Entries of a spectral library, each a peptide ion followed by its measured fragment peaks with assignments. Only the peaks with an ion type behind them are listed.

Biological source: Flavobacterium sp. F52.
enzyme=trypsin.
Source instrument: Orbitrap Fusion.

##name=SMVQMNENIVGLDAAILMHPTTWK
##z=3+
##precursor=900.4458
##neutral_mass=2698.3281
mz  Abundance  ion
219.082  40  b2
318.150  33  b3
358.136  17  int. NEN
385.204  19  y6^2+
446.206  100  b4
450.724  16  y7^2+
549.250  17  a5
560.226  14  b5-NH3
577.248  38  b5
632.338  60  y5
674.270  15  b6-NH3
691.284  16  b6
692.365  18  y12^2+
769.393  59  y6
777.412  77  y14^2+
794.736  22  y21^3+
795.070  42  y21^3+ 13C
826.938  76  y15^2+
827.758  44  y22^3+
883.425  24  y7-NH3
883.487  24  y16^2+
894.769  20  p-NH3^3+
940.495  26  y17^2+
996.530  23  y18-NH3^2+
1005.022  18  y18^2+
1005.532  27  y18^2+ 13C
1013.518  35  y8
1047.455  19  b9
1062.048  79  y19^2+
1127.572  69  y20^2+
1191.604  42  y21^2+
Confidence in the match: confident, 99%

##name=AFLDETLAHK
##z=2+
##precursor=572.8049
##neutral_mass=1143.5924
mz  Abundance  ion
219.114  13  b2
284.173  8  y2
332.200  8  b3
355.206  7  y3
459.209  9  int. LDET
463.751  29  y8^2+
468.294  8  y4
528.777  7  y9-NH3^2+
537.282  20  y9^2+
537.784  26  y9^2+ 13C
563.799  15  p-H2O^2+
564.304  19  p-H2O^2+ 13C
569.341  14  y5
680.363  9  y6-H2O
698.377  37  y6
813.409  100  y7
908.480  7  y8-H2O
926.494  96  y8
Confidence in the match: confident, 99%

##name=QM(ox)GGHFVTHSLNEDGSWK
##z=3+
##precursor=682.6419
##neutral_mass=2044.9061
mz  Abundance  ion
477.248  3  y4
497.224  1  b9-H2O^2+
497.720  2  b9-NH3^2+
506.222  2  b9^2+
518.236  2  y9^2+
527.205  2  b5
541.226  2  b10-NH3^2+
549.738  3  b10^2+
586.765  4  y10^2+
637.294  5  y11^2+
654.798  1  b12-NH3^2+
655.303  1  b12-NH3^2+ 13C
661.303  2  p-CH4SO^3+
676.635  43  p-H2O^3+
676.967  100  p-NH3^3+
686.824  2  y12^2+
721.325  2  y6
760.359  1  y13^2+
773.348  1  b7
805.339  2  b15-NH3^2+
828.887  2  y14^2+
835.351  6  y7
848.854  2  b16-NH3^2+
849.359  3  b16-NH3^2+ 13C
857.366  2  b16^2+
874.382  1  b8
877.402  1  y16-NH3^2+
885.915  7  y16^2+
948.447  3  y8
959.426  1  y17^2+
1035.469  3  y9
Confidence in the match: confident, 99%